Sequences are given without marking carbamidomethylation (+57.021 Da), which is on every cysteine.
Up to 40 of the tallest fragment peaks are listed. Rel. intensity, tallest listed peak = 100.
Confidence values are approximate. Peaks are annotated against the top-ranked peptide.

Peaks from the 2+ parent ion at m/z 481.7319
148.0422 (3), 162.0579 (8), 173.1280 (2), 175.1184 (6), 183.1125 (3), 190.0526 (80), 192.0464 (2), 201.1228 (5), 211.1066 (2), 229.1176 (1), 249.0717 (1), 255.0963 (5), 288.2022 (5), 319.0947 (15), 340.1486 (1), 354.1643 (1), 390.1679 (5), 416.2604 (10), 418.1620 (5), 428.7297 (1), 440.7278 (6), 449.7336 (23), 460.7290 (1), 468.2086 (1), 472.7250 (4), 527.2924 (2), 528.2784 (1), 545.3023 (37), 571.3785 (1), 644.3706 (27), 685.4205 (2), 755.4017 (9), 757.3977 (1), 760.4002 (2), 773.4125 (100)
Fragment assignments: 162.0579 -> a1 | 175.1184 -> y1 | 190.0526 -> b1 | 201.1228 -> internal-EV-CO | 211.1066 -> internal-EV-H2O | 229.1176 -> internal-EV | 255.0963 -> b2-CH4SO | 288.2022 -> y2 | 319.0947 -> b2 | 354.1643 -> b3-CH4SO | 390.1679 -> a3 | 416.2604 -> y3 | 418.1620 -> b3 | 449.7336 -> parent-CH4SO^2 | 472.7250 -> parent-H2O^2 | 527.2924 -> y4-H2O | 528.2784 -> y4-NH3 | 545.3023 -> y4 | 644.3706 -> y5 | 755.4017 -> y6-H2O | 773.4125 -> y6
Rank 1: (+42.01)-M(+15.99)EVEQLR 0.99
Mods: acetylation on the N-terminus and oxidation on M1; Elemental formula: C39H67N11O15S; Share of listed intensity explained: 93%; Cleavages seen: 6 of 6; Protein match: Guanine nucleotide-binding protein G(I)/G(S)/G(O) subunit gamma-11 (GNG11, P61952); Precursor neutral mass: 961.449 Da

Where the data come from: The biological source of the sample is Homo sapiens. Protease used: trypsin. Tandem mass spectra were obtained by HCD.